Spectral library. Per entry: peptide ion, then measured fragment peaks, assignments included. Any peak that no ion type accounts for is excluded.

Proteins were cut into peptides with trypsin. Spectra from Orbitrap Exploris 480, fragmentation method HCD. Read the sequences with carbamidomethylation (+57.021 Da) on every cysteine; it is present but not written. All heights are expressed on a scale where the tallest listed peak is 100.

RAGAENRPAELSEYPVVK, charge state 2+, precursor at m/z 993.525
129.102;6.1 = y1-H2O | 228.146;5.2 = b2 | 246.181;5.1 = y2 | 442.302;13.3 = y4 | 485.246;21.3 = b5
605.364;11.7 = y5 | 682.834;3.7 = b13-NH3++ | 691.343;16.3 = b13++ | 755.385;11.9 = b7 | 772.879;11.9 = b14++
821.413;3.6 = b15++ | 870.937;12.0 = b16++ | 920.470;24.4 = b17++ | 920.969;30.6 = b17++ isotope | 934.524;5.5 = y8
984.521;28.3 = parent-H2O++ | 985.015;100.0 = parent-NH3++ | 1052.525;5.4 = b10 | 1231.666;9.2 = y11 | 1381.694;5.8 = b13
1501.798;12.6 = y13 | 1527.728;5.3 = b14-NH3
Chance of being right: 0.99

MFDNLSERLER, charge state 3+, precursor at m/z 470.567
102.055;7.7 = imm(E) | 104.053;52.4 = imm(M) | 120.081;56.8 = imm(F) | 175.119;30.0 = y1 | 201.123;4.4 = int(LS)
230.077;4.2 = int(DN) | 251.121;33.2 = a2 | 279.117;3.9 = b2 | 287.177;4.3 = y4++ | 395.214;3.7 = y6++
417.247;7.2 = y3 | 451.757;3.9 = y7++ | 500.265;4.0 = y8-NH3++ | 508.778;40.4 = y8++ | 557.780;5.8 = y9-NH3++
566.291;79.8 = y9++ | 631.310;4.8 = y10-NH3++ | 639.825;100.0 = y10++ | 772.393;8.5 = y6-NH3
Chance of being right: 0.99

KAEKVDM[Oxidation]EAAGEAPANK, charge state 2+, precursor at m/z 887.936
129.102;13.1 = y1-H2O | 147.113;3.3 = y1 | 169.097;3.1 = int(AP) | 240.134;4.4 = int(APA) | 244.129;3.4 = y2-NH3
261.155;14.1 = y2 | 283.140;6.8 = int(PAN) | 329.183;7.0 = b3 | 332.193;3.3 = y3 | 411.234;4.1 = y4-H2O
412.220;8.5 = y4-NH3 | 429.245;61.7 = y4 | 457.277;10.9 = b4 | 483.259;2.6 = y5-NH3 | 500.282;23.1 = y5
538.333;8.3 = b5-H2O | 556.343;11.6 = b5 | 629.323;2.5 = y6 | 638.295;2.6 = b12++ | 671.372;15.3 = b6
673.814;5.7 = b13++ | 686.344;11.7 = y7 | 722.348;3.0 = b14++ | 723.850;6.3 = y14++ | 757.381;9.0 = y8
757.856;3.7 = b15++ | 788.371;8.3 = y15++ | 791.889;3.1 = y16-CH4SO++ | 814.881;9.6 = b16++ | 818.401;2.8 = b7
823.887;14.4 = y16++ | 828.423;8.6 = y9 | 855.935;100.0 = parent-CH4SO++ | 878.931;22.4 = parent-H2O++ | 879.425;34.2 = parent-NH3++
947.445;5.5 = b8 | 957.460;4.0 = y10 | 1018.485;6.9 = b9 | 1025.522;4.1 = b10-CH4SO | 1040.498;3.8 = y11-CH4SO
1089.520;8.5 = b10 | 1104.497;10.7 = y11 | 1155.525;6.6 = y12-CH4SO | 1211.594;6.2 = b12-CH4SO | 1219.527;16.9 = y12
1275.590;16.9 = b12 | 1282.625;15.5 = b13-CH4SO | 1318.603;11.6 = y13 | 1328.618;2.3 = b13-H2O | 1346.625;40.1 = b13
1446.691;3.5 = y14 | 1514.715;5.6 = b15
Chance of being right: 0.99

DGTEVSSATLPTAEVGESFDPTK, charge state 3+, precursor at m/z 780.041
102.055;13.4 = imm(E) | 120.081;14.5 = imm(F) | 129.102;15.4 = y1-H2O | 147.113;16.4 = y1 | 171.113;12.4 = int(PT-CO)
199.108;14.2 = int(PT) | 201.087;8.3 = int(AE) | 256.093;11.6 = b3-H2O | 274.103;13.4 = b3 | 345.213;53.4 = y3
385.132;16.6 = b4-H2O | 399.186;23.5 = int(PTAE) | 403.145;15.5 = b4 | 442.231;9.1 = y4-H2O | 460.240;14.8 = y4
502.215;12.3 = b5 | 607.312;12.2 = y5 | 680.321;8.5 = y13-H2O++ | 689.329;35.3 = y13++ | 694.342;22.3 = y6
823.384;17.9 = y7 | 848.358;8.9 = b9 | 880.404;100.0 = y8 | 943.439;22.0 = b10-H2O | 961.445;8.5 = b10
979.474;29.0 = y9 | 1108.513;17.6 = y10 | 1179.546;14.6 = y11 | 1359.627;14.2 = b14 | 1377.655;36.6 = y13
Chance of being right: 0.90

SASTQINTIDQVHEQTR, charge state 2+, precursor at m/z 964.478
131.081;6.0 = a2 | 159.076;13.4 = b2 | 175.119;19.3 = y1 | 230.113;10.6 = int(TQ) | 246.108;9.7 = b3
276.166;12.9 = y2 | 299.135;6.2 = int(STQ-H2O) | 317.145;11.9 = int(STQ) | 329.144;20.6 = b4-H2O | 347.154;6.4 = b4
404.225;24.1 = y3 | 457.202;24.6 = b5-H2O | 475.213;28.7 = b5 | 533.267;33.9 = y4 | 570.287;11.8 = b6-H2O
588.298;20.9 = b6 | 670.326;64.6 = y5 | 727.373;12.1 = y12++ | 769.394;22.3 = y6 | 782.891;9.5 = y13-NH3++
785.376;8.8 = b8-H2O | 791.403;10.4 = y13++ | 803.387;8.6 = b8 | 841.925;14.0 = y14++ | 876.932;7.3 = y15-NH3++
885.441;15.3 = y15++ | 885.941;23.4 = y15++ isotope | 897.452;38.7 = y7 | 955.471;24.6 = parent-H2O++ | 955.967;58.9 = parent-NH3++
1012.479;68.8 = y8 | 1125.563;36.8 = y9 | 1226.611;38.3 = y10 | 1258.622;5.4 = b12 | 1322.641;5.6 = y11-H2O
1323.632;15.6 = y11-NH3 | 1340.654;100.0 = y11 | 1395.687;9.1 = b13 | 1453.740;38.7 = y12 | 1524.735;6.8 = b14
1581.799;9.5 = y13
Chance of being right: 0.99